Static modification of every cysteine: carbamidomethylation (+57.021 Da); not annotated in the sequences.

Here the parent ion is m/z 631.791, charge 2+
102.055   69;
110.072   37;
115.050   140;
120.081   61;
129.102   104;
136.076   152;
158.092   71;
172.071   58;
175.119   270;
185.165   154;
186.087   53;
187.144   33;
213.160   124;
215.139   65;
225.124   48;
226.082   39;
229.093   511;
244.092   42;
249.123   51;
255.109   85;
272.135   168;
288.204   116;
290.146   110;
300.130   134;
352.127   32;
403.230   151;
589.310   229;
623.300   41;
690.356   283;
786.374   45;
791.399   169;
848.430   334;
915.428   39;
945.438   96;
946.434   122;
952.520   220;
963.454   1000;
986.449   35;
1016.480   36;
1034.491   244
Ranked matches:
- GGNAN[+0.9840]GTTWLDR	very high
Elemental formula: C52H79N17O20
Calculated mass: 1261.5687 Da
Share of listed intensity explained: 73%
Bond coverage: 10 of 11
Neutral mass: 1261.567 Da
Fragment matches:
m/z 175.119: y1+
m/z 290.146: y2+
m/z 403.230: y3+
m/z 589.310: y4+
m/z 690.356: y5+
m/z 791.399: y6+
m/z 848.430: y7+
m/z 963.454: y8+
m/z 1034.491: y9+
m/z 115.050: b2+
m/z 229.093: b3+
m/z 300.130: b4+
m/z 158.092: y1-NH3+
m/z 272.135: y2-H2O+
m/z 945.438: y8-H2O+
m/z 946.434: y8-NH3+
m/z 1016.480: y9-H2O+
m/z 172.071: internal GN
m/z 186.087: internal NA
m/z 244.092: internal AN[+0.9840]G

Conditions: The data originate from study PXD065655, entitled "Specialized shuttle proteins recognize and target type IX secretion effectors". Taxonomy: Flavobacterium johnsoniae. The sample: strain: CJ1827 (streptomycin-resistant derivative of ATCC 17061); material: cell lysate; medium: Casitone Yeast Extract (CYE); extract: anti-GFP co-immunoprecipitation after DSSO cross-linking. Proteins were proteolysed with trypsin. The mass spectrometer used for acquisition was Q Exactive Plus. Where isotope peaks gave a fragment's charge, it was converted to its singly charged m/z.